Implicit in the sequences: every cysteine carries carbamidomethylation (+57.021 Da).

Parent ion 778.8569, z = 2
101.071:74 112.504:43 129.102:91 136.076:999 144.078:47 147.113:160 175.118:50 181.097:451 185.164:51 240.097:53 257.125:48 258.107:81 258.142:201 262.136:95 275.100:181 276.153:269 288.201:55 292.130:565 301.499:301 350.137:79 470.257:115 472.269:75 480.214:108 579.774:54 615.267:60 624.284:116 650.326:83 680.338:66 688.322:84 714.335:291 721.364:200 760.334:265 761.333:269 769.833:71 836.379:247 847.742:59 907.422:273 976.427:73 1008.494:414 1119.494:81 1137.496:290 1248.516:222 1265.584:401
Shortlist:
1) YQQETADASSTLDK (confidence 0.99)
Modifications: none; Molecular formula: C64H101N17O28; Theoretical neutral mass: 1555.7002 Da; Precursor mass error: -0.6 ppm; Share of listed intensity explained: 55%; Bonds covered: 8 of 13; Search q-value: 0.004; Organism: Gallus gallus; Order taken from the database: Y1-Q2, Q3-E4, S9-L12
Annotation:
Q immonium	101.071
y1-H2O+	129.102
Y immonium	136.076
y1+	147.113
internal QE-H2O	240.097
internal QQ	257.125
internal QE	258.107
y2+	262.136
b2-NH3+	275.100
b2+	292.130
y12-H2O++	624.284
y6+	650.326
y13-H2O++	688.322
y7+	721.364
precursor-H2O++	769.833
y8+	836.379
y9+	907.422
y10+	1008.494
y11-H2O+	1119.494
y12+	1265.584

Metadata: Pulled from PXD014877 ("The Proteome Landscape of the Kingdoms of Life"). Recorded for this sample: organism: Gallus gallus; fraction: high-pH fraction 7. Digestion of the proteins employed trypsin. Spectra from Q Exactive, fragmentation method HCD.